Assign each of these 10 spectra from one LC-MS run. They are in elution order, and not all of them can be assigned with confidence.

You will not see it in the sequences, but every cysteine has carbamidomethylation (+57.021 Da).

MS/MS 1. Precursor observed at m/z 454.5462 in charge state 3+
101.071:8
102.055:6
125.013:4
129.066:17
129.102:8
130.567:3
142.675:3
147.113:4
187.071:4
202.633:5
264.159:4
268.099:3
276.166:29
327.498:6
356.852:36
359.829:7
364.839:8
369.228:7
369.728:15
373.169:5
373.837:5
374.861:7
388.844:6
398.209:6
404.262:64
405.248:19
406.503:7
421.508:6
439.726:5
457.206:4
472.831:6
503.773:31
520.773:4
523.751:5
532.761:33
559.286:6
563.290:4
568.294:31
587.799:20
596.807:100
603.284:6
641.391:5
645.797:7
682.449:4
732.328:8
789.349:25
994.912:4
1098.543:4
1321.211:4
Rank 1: AGET[Phospho]RFTDTRK
Assignment confidence: 0.50
Alternative assignments: AGETRFT[Phospho]DTRK, probability 0.50
Positional isomers that this scan does not fully resolve.
Measured neutral mass: 1360.617 Da
Labelled peaks, assuming the first:
a2 101.07
imm(E) 102.06
b2 129.07
y1-H2O 129.10
y1 147.11
internal GE 187.07
y3²⁺ 202.63
y3 404.26
y8-H3PO4²⁺ 503.77
y9-H3PO4²⁺ 568.29
y10-H3PO4²⁺ 596.81
y10²⁺ 645.80

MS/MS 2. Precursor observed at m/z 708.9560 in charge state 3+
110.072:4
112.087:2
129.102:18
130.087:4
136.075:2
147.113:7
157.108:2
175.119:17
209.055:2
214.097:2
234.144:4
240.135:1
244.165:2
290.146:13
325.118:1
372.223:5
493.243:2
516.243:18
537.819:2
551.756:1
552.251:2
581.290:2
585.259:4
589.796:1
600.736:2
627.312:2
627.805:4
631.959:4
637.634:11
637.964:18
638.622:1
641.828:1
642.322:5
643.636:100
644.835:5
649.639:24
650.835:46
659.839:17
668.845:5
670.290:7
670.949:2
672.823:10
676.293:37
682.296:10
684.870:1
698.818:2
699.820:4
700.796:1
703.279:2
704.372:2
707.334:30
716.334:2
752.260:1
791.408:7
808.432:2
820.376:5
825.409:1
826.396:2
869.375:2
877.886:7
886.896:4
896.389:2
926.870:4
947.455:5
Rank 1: RENLNSYQRNS[Phospho]S[Phospho]PEDR
Assignment confidence: 0.85
Alternative assignments: none close
Mods: phosphorylation on S11 and phosphorylation on S12 | Calculated mass: 2123.8423 Da | Error: +1.8 ppm | Measured neutral mass: 2123.846 Da
Labelled peaks:
imm(R-NH3) 112.09
imm(Y) 136.08
y1-H2O 157.11
y1 175.12
y2 290.15
y4 516.24
b9²⁺ 581.29
y5-H3PO4 585.26
b5 627.31
b11-H3PO4²⁺ 672.82
parent-H3PO4³⁺ 676.29
parent-NH3³⁺ 703.28
y6-H3PO4 752.26
b14-H3PO4²⁺ 869.38
b15-H3PO4²⁺ 926.87

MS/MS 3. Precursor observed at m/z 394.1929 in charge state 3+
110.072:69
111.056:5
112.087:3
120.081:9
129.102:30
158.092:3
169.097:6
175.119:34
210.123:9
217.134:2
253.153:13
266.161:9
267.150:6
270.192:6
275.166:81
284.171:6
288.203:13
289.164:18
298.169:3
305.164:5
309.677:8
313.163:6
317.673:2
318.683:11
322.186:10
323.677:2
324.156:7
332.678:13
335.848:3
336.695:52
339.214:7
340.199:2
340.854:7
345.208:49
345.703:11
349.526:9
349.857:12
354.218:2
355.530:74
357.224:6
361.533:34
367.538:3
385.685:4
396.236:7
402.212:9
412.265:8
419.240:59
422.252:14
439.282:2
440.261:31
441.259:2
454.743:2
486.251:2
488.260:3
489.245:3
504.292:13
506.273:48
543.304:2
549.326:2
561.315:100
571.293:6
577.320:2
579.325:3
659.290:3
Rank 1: RLST[Phospho]HSPFR
Assignment confidence: 0.90
Alternative assignments: RLS[Phospho]THSPFR, probability 0.05
Positional isomers that this scan does not fully resolve.
Mods: phosphorylation on T4 | Calculated mass: 1179.5550 Da | Error: +1.6 ppm | Measured neutral mass: 1179.557 Da
Labelled peaks, assuming the first:
imm(H) 110.07
imm(R-NH3) 112.09
imm(F) 120.08
y1-NH3 158.09
y1 175.12
y3²⁺ 210.12
b2 270.19
b5-H3PO4²⁺ 289.16
y2-NH3 305.16
y5-H2O²⁺ 313.16
y2 322.19
b6-H3PO4²⁺ 332.68
b3-H2O 339.21
b3-NH3 340.20
b3 357.22
parent-H3PO4³⁺ 361.53
y3-NH3 402.21
y3 419.24
b4-H3PO4 440.26
b8-H3PO4²⁺ 454.74
y4-H2O 488.26
y4-NH3 489.25
y4 506.27
b5-H3PO4 577.32

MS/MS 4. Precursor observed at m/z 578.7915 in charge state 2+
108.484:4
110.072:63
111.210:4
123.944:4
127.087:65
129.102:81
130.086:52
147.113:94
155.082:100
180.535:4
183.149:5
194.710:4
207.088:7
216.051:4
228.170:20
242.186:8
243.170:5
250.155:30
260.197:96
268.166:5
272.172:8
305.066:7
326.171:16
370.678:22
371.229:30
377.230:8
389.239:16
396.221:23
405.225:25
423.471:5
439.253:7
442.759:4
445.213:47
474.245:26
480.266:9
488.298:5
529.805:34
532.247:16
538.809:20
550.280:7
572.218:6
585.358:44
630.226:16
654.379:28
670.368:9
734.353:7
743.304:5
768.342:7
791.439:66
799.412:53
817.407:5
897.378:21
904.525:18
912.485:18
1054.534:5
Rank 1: GPIHS[Phospho]PVELK
Assignment confidence: 0.99
Alternative assignments: none close
Mods: phosphorylation on S5 | Calculated mass: 1155.5689 Da | Error: -0.4 ppm | Measured neutral mass: 1155.568 Da
Labelled peaks:
imm(H) 110.07
a2 127.09
y1-H2O 129.10
y1-NH3 130.09
y1 147.11
b2 155.08
y2-H2O 242.19
y2-NH3 243.17
b3-H2O 250.16
y2 260.20
b3 268.17
internal HS[Phospho] 305.07
internal PVE 326.17
y3-H2O 371.23
a4 377.23
y3 389.24
y7-H3PO4²⁺ 396.22
b4 405.23
internal PVEL 439.25
y7²⁺ 445.21
b5-H3PO4 474.25
parent-H3PO4²⁺ 529.81
y9²⁺ 550.28
b5 572.22
y5 585.36
y6-H3PO4 654.38
b7-H3PO4 670.37
y6-H2O 734.35
b7 768.34
y7-H3PO4 791.44
b8-H3PO4 799.41
b8 897.38
y8-H3PO4 904.53
b9-H3PO4 912.49

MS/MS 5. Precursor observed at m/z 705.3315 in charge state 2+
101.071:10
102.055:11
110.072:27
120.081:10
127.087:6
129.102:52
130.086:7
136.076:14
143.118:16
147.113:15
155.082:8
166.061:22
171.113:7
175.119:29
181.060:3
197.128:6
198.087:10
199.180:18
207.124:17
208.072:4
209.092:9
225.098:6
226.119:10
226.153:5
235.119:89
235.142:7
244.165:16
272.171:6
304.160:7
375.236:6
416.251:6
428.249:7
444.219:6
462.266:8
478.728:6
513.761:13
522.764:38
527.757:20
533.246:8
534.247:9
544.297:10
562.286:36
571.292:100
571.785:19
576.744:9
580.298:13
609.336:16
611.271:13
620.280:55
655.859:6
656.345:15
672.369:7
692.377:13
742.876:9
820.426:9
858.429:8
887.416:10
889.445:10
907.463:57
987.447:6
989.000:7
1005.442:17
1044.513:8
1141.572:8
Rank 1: GIPHSQT[Phospho]FSSIR
Assignment confidence: 0.90
Alternative assignments: GIPHS[Phospho]QTFSSIR, probability 0.10
Positional isomers that this scan does not fully resolve.
Mods: phosphorylation on T7 | Calculated mass: 1408.6500 Da | Error: -1.1 ppm | Measured neutral mass: 1408.648 Da
Labelled peaks, assuming the first:
imm(Q) 101.07
imm(H) 110.07
imm(F) 120.08
a2 143.12
b2 171.11
y1 175.12
internal PH-CO 207.12
internal HS 225.10
internal PH 235.12
y3 375.24
y4 462.27
y9-H3PO4²⁺ 522.76
y10-H3PO4²⁺ 571.29
y5 609.34
y10-H2O²⁺ 611.27
y10²⁺ 620.28
parent-H3PO4²⁺ 656.35
y6-H3PO4 692.38
y7-H3PO4 820.43
y8-H3PO4 907.46
y8 1005.44
y10-H3PO4 1141.57

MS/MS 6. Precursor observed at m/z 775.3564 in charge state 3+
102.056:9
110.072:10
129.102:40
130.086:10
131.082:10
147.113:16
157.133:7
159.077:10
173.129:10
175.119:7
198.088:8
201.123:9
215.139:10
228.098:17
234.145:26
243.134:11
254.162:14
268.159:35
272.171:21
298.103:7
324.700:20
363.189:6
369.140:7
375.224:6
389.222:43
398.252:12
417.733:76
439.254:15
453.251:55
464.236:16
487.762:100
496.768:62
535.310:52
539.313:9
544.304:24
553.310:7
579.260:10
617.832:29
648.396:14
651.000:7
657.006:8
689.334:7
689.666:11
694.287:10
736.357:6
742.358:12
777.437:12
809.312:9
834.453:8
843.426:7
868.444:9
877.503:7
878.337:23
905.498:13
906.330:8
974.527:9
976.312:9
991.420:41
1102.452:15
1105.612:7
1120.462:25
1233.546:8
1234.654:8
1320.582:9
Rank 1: RQLHLEGASLELS[Phospho]DDDTESK selected as M+1
Assignment confidence: 0.90
Alternative assignments: none close
Mods: phosphorylation on S13 | Calculated mass: 2322.0377 Da | Measured neutral mass: 2323.047 Da (M+1 peak)
Labelled peaks:
imm(E) 102.06
imm(H) 110.07
y1-H2O 129.10
y1-NH3 130.09
internal AS-CO 131.08
y1 147.11
internal AS 159.08
internal SL-CO 173.13
internal SL 201.12
internal LE-CO 215.14
y2 234.15
internal LE 243.13
b4²⁺ 268.16
b5²⁺ 324.70
y3 363.19
b6²⁺ 389.22
b3 398.25
b7²⁺ 417.73
b8²⁺ 453.25
y4 464.24
b9-H2O²⁺ 487.76
b9²⁺ 496.77
b4 535.31
b10-H2O²⁺ 544.30
b10²⁺ 553.31
y5 579.26
b11²⁺ 617.83
b5 648.40
y6 694.29
parent-H3PO4³⁺ 742.36
b6 777.44
y7 809.31
b7 834.45
a8 877.50
y8-H3PO4 878.34
b8 905.50
y8 976.31
y9-H3PO4 991.42
b10 1105.61
y10-H3PO4 1120.46
y11-H3PO4 1233.55
b11 1234.65
y12-H3PO4 1320.58

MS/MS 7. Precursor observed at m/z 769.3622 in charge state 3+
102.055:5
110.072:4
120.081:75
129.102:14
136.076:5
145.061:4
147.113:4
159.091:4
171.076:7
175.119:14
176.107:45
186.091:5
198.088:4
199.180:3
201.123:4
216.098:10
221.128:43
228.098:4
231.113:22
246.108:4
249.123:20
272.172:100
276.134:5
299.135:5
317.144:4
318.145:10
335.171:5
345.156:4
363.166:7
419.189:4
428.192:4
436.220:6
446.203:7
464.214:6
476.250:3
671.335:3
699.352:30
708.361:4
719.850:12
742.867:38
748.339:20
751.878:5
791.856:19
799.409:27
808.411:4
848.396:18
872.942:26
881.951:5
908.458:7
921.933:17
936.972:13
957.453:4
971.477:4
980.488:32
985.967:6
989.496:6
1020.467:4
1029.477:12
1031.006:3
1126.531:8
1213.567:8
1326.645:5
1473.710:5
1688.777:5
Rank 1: FTSGAFLSPSVSVQECRT[Phospho]PR
Assignment confidence: 0.85
Alternative assignments: FTSGAFLSPSVS[Phospho]VQECRTPR, probability 0.05
Positional isomers that this scan does not fully resolve.
Mods: phosphorylation on T18 | Calculated mass: 2305.0562 Da | Error: +3.7 ppm | Measured neutral mass: 2305.065 Da
Labelled peaks, assuming the first:
imm(E) 102.06
imm(F) 120.08
internal SG 145.06
y1 175.12
internal SGA-H2O 198.09
internal LS 201.12
internal SGA 216.10
a2 221.13
internal TSG-H2O 228.10
b2-H2O 231.11
internal TSG 246.11
b2 249.12
y2 272.17
internal GAF 276.13
internal TSGA 317.14
b3-H2O 318.15
internal SGAF 363.17
a5 436.22
b5-H2O 446.20
b5 464.21
y5-H3PO4 671.34
y12-H3PO4²⁺ 699.35
y13-H3PO4²⁺ 742.87
y12²⁺ 748.34
y13²⁺ 791.86
y14-H3PO4²⁺ 799.41
y14²⁺ 848.40
y15-H3PO4²⁺ 872.94
b9 908.46
y15²⁺ 921.93
y17-H3PO4²⁺ 936.97
y16²⁺ 957.45
y18-H3PO4²⁺ 980.49
y17²⁺ 985.97
y18-H2O²⁺ 1020.47
y18²⁺ 1029.48
y19-H3PO4²⁺ 1031.01

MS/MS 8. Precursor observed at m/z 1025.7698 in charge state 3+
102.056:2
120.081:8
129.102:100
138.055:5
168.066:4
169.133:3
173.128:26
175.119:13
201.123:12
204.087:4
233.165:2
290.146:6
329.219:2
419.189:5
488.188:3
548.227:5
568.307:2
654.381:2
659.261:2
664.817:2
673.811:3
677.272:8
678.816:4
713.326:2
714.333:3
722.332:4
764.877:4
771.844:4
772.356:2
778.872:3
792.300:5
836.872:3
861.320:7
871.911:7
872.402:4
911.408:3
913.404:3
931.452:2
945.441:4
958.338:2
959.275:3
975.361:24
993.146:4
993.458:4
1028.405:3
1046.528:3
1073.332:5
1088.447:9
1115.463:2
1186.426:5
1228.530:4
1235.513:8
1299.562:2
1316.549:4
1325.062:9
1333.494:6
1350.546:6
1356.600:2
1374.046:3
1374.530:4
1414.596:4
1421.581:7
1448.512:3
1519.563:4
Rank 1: TVKPVENKDDDDSIADFLNS[Phospho]DEEEDR
Assignment confidence: 0.99
Alternative assignments: none close
Mods: phosphorylation on S20 | Calculated mass: 3074.2877 Da | Error: -0.1 ppm | Measured neutral mass: 3074.288 Da
Labelled peaks:
imm(E) 102.06
imm(F) 120.08
a2 173.13
y1 175.12
b2 201.12
y2 290.15
b3 329.22
y3 419.19
y8-H3PO4²⁺ 488.19
y4 548.23
internal PVENK 568.31
b6 654.38
y5-H2O 659.26
y5 677.27
b12²⁺ 678.82
b13-H2O²⁺ 713.33
b13²⁺ 722.33
b14²⁺ 778.87
y6 792.30
y7-H3PO4 861.32
b16²⁺ 871.91
b17²⁺ 945.44
y16²⁺ 975.36
y8 1073.33
y9-H3PO4 1088.45
y9 1186.43
y10-H3PO4 1235.51
y23-H3PO4²⁺ 1325.06
y10 1333.49
y11-H3PO4 1350.55
y23²⁺ 1374.05
y12-H3PO4 1421.58
y11 1448.51
y12 1519.56

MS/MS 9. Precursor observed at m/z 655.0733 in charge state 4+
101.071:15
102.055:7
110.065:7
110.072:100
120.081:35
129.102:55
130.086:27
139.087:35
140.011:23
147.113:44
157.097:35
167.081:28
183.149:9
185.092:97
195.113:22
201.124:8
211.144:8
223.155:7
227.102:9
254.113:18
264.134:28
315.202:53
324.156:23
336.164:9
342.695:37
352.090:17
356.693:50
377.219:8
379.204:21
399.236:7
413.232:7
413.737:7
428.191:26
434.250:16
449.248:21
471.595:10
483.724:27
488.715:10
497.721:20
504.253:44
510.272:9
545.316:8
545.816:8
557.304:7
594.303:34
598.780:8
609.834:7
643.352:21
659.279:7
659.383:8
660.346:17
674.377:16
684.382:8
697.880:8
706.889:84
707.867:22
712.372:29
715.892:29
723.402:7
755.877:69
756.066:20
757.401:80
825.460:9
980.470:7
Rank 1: SPS[Phospho]PPLPTHIPPEPPRT[Phospho]PPFPAK
Assignment confidence: 0.60
Alternative assignments: S[Phospho]PSPPLPTHIPPEPPRT[Phospho]PPFPAK, probability 0.30
Positional isomers that this scan does not fully resolve.
Measured neutral mass: 2616.264 Da
Labelled peaks, assuming the first:
imm(E) 102.06
imm(H) 110.07
imm(F) 120.08
y1-H2O 129.10
y1-NH3 130.09
y1 147.11
a2 157.10
b2-H2O 167.08
internal PL-CO 183.15
b2 185.09
internal PP 195.11
y2-NH3 201.12
internal PL 211.14
internal PE 227.10
b3-H3PO4 254.11
y3 315.20
internal PPE 324.16
internal PTH 336.16
b3 352.09
internal LPTH 449.25
b9-H2O²⁺ 488.72
b9²⁺ 497.72
y13³⁺ 504.25
internal PPFPA 510.27
y10-H3PO4²⁺ 545.32
y10-H3PO4²⁺ iso1 545.82
y10²⁺ 594.30
y11-H3PO4²⁺ 609.83
internal PPLPTH 643.35
b6 659.28
internal PLPTHI 659.38
y13-H3PO4²⁺ 706.89
y13²⁺ 755.88
y20³⁺ 756.07

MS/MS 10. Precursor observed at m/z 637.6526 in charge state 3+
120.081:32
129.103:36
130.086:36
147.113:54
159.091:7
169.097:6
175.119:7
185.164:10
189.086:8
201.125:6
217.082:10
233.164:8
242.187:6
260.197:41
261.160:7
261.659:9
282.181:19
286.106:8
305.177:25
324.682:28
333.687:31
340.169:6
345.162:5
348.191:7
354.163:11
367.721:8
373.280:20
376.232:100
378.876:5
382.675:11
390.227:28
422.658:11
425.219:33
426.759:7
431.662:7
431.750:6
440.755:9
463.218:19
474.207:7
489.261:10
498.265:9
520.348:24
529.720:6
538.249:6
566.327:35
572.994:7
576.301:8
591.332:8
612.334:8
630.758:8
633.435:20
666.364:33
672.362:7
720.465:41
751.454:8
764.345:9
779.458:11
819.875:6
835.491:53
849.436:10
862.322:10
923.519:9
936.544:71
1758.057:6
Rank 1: KRVS[Phospho]S[Phospho]SGLTDSLFILK
Assignment confidence: 0.35
Alternative assignments: KRVSS[Phospho]S[Phospho]GLTDSLFILK, probability 0.35; KRVS[Phospho]SS[Phospho]GLTDSLFILK, probability 0.30
Positional isomers that this scan does not fully resolve.
Measured neutral mass: 1909.936 Da
Labelled peaks, assuming the first:
imm(F) 120.08
y1-H2O 129.10
y1-NH3 130.09
y1 147.11
internal TD-CO 189.09
internal SL 201.13
internal TD 217.08
internal LF-CO 233.16
y2-H2O 242.19
y2 260.20
internal LF 261.16
internal SLF 348.19
b6-H3PO4²⁺ 354.16
y3 373.28
b7-H3PO4²⁺ 382.68
b7-H2O²⁺ 422.66
b7²⁺ 431.66
internal DSLF 463.22
y4 520.35
b9-H2O²⁺ 529.72
b11-H2O²⁺ 630.76
y5 633.44
y6 720.47
y13²⁺ 764.35
y7 835.49
b7 862.32
y8 936.54

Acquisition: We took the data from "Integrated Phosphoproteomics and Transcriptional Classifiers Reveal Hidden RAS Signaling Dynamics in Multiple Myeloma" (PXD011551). The sample derives from Homo sapiens. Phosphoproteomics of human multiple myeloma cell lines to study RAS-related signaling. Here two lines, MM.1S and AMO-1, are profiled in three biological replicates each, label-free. Cells lysed in guanidine HCl, trypsin digested, desalted on C18, phosphopeptides enriched by Fe3+-IMAC; nanoLC 3.5 h gradient on C18, Q Exactive Plus, data-dependent HCD, label-free. The sample: health: multiple myeloma; strain: MM.1S; extract: phosphopeptide enrichment (Fe3+-IMAC). Digested with trypsin. Fragmentation was carried out by HCD, with Q Exactive Plus as the instrument.